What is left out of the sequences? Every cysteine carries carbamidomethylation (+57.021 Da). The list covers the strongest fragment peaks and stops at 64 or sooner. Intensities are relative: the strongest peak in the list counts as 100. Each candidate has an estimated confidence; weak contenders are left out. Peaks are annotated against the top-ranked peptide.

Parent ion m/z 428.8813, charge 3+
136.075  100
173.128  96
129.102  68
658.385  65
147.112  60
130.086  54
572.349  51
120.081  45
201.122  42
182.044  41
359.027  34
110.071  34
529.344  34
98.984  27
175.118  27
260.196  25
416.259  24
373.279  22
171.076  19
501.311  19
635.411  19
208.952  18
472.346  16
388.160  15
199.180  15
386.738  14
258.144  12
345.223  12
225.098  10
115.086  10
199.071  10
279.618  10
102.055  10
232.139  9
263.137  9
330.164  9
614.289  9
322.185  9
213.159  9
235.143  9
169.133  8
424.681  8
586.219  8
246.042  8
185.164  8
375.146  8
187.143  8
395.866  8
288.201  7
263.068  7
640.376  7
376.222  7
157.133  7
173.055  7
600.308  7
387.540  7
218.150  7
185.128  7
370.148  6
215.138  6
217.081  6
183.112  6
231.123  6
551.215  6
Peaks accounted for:
ion	m/z
y1	147.112
y2	260.196
y3	373.279
y3 2+	187.143
y4	472.346
y5	635.411
y6 2+	386.738
b2	263.068
y1-H2O	129.102
y1-NH3	130.086
b2-CH4SO	199.071
b5-CH4SO	586.219
int. YSH-H2O	370.148
int. YVL	376.222
int. YSH	388.160
H immonium	110.071
Y immonium	136.075
Likeliest peptide: DM[Oxidation]YSHYVLLK, very high
Precursor mass error: +0.0 ppm
Backbone bonds with an ion: 7 of 9
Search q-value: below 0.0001
Protein match: Mid1-interacting protein 1 (Mid1ip1, Q9CQ20)
Residues: 85-94
Protein's organism: Mus musculus
Precursor neutral mass: 1283.622 Da
Stretches of unproven order: D1-M2, Y3-S4

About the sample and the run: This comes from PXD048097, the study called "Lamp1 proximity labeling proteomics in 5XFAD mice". In terms of species, the sample is from Mus musculus. Recorded for this sample: treatment: proximity labeling with Lamp1 bait. Protease: trypsin. Fragmentation was carried out by HCD, with Q Exactive as the instrument.